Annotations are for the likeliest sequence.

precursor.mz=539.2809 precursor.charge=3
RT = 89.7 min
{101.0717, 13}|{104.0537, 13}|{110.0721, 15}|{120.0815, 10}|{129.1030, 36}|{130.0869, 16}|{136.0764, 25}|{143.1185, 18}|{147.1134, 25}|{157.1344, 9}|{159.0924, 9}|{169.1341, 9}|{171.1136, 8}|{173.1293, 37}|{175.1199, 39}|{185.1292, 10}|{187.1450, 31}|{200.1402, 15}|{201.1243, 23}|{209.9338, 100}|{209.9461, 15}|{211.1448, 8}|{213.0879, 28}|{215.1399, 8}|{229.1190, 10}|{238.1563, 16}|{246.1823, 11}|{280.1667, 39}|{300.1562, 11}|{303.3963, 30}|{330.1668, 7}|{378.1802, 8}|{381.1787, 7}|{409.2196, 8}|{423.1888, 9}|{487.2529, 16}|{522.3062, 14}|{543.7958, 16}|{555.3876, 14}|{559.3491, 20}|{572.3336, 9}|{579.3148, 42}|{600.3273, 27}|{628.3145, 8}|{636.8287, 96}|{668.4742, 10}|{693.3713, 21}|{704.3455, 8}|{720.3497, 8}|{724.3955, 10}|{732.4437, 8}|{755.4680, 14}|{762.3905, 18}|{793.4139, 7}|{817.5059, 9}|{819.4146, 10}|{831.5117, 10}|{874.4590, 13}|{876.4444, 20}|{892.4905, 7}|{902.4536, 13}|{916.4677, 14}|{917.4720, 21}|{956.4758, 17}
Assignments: 636.8287 (y11^2); 579.3148 (y10^2); 175.1199 (y1); 213.0879 (b2-H2O); 136.0764 (immonium Y); 693.3713 (y12^2); 956.4758 (y8-NH3); 543.7958 (y9^2); 487.2529 (y8^2); 300.1562 (int IDA); 628.3145 (y11-NH3^2); 793.4139 (y7-NH3); 330.1668 (int TID)
Match: (ac)-STIDALYNRPGPNR
Estimated confidence: probable
Molecular formula: C69H110N22O23 | Monoisotopic mass: 1614.8114 Da | Mass error: +5.8 ppm | Share of listed intensity explained: 28% | Bonds covered: 6 of 13 | From protein: Very long-chain-fatty-acid--CoA ligase bubblegum (bgm, Q9V3S9) | Species: Drosophila melanogaster | Neutral mass: 1614.821 Da | Order not fixed by the main ion series: S1-T2, Y7-N13
Probable co-eluting peptide: GITHLPIVVK/2 at m/z 538.85, with 147.1134 (y1); 171.1136 (b2); 246.1823 (y2); 409.2196 (b4); 522.3062 (b5); 555.3876 (y5); 668.4742 (y6); 732.4437 (b7); 831.5117 (b8)

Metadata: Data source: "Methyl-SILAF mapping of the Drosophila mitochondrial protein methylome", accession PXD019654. The biological material was derived from Drosophila melanogaster. The peptides result from digestion with trypsin. The spectra were recorded with HCD fragmentation.